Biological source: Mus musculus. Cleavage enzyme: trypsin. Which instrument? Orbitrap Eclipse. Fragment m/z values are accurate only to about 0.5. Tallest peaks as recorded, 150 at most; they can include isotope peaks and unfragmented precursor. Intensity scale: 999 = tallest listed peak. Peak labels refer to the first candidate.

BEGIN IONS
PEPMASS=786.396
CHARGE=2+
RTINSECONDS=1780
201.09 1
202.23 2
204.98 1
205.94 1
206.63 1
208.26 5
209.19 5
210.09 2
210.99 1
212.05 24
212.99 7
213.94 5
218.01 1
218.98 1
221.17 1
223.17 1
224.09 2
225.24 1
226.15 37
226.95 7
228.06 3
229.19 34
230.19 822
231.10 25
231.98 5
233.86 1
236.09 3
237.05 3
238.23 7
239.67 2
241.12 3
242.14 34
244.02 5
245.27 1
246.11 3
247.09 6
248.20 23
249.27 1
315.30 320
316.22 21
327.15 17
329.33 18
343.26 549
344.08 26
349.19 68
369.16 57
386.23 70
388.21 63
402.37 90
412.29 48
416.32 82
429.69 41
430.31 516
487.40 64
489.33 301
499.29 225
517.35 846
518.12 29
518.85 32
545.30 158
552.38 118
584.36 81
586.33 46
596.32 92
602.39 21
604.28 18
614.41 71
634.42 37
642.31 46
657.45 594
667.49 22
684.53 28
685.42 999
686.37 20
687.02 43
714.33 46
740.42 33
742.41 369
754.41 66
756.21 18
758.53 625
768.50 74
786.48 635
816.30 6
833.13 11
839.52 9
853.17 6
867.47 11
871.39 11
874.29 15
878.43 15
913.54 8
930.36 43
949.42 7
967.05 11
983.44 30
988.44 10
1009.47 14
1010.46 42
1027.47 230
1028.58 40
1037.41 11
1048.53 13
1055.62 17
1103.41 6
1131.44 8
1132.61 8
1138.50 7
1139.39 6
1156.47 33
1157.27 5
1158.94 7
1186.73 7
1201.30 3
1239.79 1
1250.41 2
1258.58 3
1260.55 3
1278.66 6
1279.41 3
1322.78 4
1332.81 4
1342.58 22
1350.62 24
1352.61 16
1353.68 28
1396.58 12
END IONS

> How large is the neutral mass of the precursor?
By the relation M = (m/z − 1.00728) × 2, M is 1570.777 Da.

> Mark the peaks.
y3 +PNR 386.23, y8 930.36, y9 +P 1027.47, y10 +E 1156.47, b1 +[+229.1629]-W 416.32, b2 +E 545.30, b3 +P 642.31, y3-NH3 369.16, y4-H2O 499.29, y5-H2O 586.33, y9-NH3 1010.46, a1 388.21, a3 614.41, a2 or y4 517.35, y9 isotope 1028.58

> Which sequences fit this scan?
[+229.1629]-WEPPQTSMPNR 99%